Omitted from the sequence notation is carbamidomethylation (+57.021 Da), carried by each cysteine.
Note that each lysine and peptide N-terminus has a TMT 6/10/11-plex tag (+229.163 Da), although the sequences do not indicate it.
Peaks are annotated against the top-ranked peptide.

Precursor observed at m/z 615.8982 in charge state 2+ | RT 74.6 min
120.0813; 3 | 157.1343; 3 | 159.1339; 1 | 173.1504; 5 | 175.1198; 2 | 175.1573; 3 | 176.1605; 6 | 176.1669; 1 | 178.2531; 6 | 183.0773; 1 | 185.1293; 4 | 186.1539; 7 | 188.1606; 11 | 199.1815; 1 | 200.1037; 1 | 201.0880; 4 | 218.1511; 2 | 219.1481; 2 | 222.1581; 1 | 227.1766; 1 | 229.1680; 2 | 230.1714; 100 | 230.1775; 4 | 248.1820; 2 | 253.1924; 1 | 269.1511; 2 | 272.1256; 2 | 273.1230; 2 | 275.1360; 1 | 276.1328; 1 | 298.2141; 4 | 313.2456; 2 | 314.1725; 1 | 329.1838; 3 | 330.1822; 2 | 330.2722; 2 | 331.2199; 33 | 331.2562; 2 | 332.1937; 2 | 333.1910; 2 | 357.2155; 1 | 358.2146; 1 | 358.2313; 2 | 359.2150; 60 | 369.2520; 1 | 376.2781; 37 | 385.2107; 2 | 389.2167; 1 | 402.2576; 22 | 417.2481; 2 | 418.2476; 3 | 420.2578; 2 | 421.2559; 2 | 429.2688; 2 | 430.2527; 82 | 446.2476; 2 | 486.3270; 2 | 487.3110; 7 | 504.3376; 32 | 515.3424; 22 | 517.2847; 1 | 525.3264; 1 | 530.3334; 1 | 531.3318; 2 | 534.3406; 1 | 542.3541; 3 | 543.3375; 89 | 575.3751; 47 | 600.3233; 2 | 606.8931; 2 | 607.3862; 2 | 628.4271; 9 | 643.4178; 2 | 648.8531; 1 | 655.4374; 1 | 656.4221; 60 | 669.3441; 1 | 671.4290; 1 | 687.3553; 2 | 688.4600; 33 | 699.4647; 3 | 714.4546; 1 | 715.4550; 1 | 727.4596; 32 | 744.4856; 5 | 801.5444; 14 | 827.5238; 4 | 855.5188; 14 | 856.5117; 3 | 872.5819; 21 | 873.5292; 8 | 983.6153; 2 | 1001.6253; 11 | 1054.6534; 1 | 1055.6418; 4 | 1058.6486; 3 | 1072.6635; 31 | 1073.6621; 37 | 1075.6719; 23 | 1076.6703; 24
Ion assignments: 376.2781: y1 +K, 504.3376: y2 +Q, 575.3751: y3 +A, 688.4600: y4 +L, 801.5444: y5 +L, 872.5819: y6 +A, 359.2150: b1 +E, 430.2527: b2 +A, 543.3375: b3 +L, 656.4221: b4 +L, 727.4596: b5 +A, 855.5188: b6 +Q, 486.3270: y2-18, 487.3110: y2-17, 671.4290: y4-17, 525.3264: b3-18, 331.2199: a1, 402.2576: a2, 515.3424: a3, 628.4271: a4, 699.4647: a5, 827.5238: a6, 606.8931: parent-18^2+, 607.3862: parent-17^2+, 157.1343: int(AL-28), 185.1293: int(AL), 199.1815: int(LL-28), 200.1037: int(AQ), 227.1766: int(LL), 298.2141: int(ALL), 369.2520: int(ALLA), 230.1714: tag ion
ID: EALLAQK - 99%
Modified residues: only the fixed ones; Formula: C50[13C]8H101N11[15N]2O15; Calculated mass: 1229.7749 Da; Precursor mass error: +5.6 ppm; Measured neutral mass: 1229.782 Da; Residues the ladder does not order: none

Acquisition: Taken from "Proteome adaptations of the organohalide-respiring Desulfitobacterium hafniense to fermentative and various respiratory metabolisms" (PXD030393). Taxonomy: Desulfitobacterium hafniense DCB-2. Experimental condition: strain: DCB-2; material: cells; extract: OFF-Gel peptide fraction; fraction: 07. The digesting enzyme was trypsin. Fragment spectra were generated by HCD and measured on Orbitrap Fusion Lumos.